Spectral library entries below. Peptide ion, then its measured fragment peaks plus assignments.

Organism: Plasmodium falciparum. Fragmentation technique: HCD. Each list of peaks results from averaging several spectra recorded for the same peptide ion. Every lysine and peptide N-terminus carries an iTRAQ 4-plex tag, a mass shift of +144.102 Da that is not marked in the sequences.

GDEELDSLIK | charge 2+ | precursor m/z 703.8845
110.071 = 10%; 136.075 = 4%
145.108 = 13% whole tag; 174.134 = 5% a1
181.097 = 10%; 202.128 = 6% b1
230.198 = 4%; 235.119 = 7%
245.173 = 7%; 246.193 = 9%
258.193 = 5%; 274.189 = 4% y1-NH3
291.215 = 100% y1; 317.158 = 61% b2
348.236 = 13%; 362.251 = 4%
371.277 = 5%; 390.284 = 8%
404.299 = 50% y2; 418.204 = 10% a3
435.747 = 3%; 446.201 = 32% b3
447.305 = 5%; 457.324 = 3%
460.314 = 4%; 484.362 = 7%
485.321 = 19%; 497.213 = 3%
501.316 = 4%; 517.384 = 19% y3
526.750 = 4%; 527.253 = 5%
528.292 = 7%; 534.336 = 4%
547.249 = 13% a4; 556.287 = 6%
557.232 = 4% b4-H2O; 570.410 = 5%
575.243 = 84% b4; 583.429 = 4%
589.379 = 4%; 598.408 = 8%
604.416 = 72% y4; 621.366 = 13%
660.331 = 8% a5; 676.411 = 4%
686.415 = 4%; 687.419 = 4%
688.327 = 25% b5; 694.879 = 10% precursor-H2O++
719.443 = 24% y5; 733.432 = 10%
785.344 = 3% b6-H2O; 793.419 = 9%
801.456 = 9%; 803.354 = 49% b6
832.527 = 15% y6; 872.375 = 16% b7-H2O
890.386 = 19% b7; 892.481 = 4%
961.575 = 7% y7; 985.457 = 8% b8-H2O
1003.463 = 5% b8; 1262.657 = 3%
How sure: almost certain